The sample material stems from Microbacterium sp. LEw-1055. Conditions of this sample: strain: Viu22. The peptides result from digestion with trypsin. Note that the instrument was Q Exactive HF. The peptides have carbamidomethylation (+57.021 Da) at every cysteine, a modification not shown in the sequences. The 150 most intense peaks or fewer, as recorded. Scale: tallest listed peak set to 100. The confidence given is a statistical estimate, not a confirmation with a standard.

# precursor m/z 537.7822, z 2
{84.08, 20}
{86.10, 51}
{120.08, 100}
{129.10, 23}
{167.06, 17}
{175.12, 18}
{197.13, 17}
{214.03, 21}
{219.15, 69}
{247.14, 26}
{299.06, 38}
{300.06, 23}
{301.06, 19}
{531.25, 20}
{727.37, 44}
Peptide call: FVTPVSPGDR [very likely, 90%]
Modifications: none | Formula: C48H75N13O15 | Precursor mass error: -0.7 ppm | Explained intensity: 58% | Observed mass: 1073.550 Da | Order taken from the database: F1-V2, P4-V5, S6-D9
Identified fragments: 175.12 y1; 531.25 y5; 727.37 y7; 247.14 b2; 219.15 a2; 197.13 internal PV; 120.08 F immonium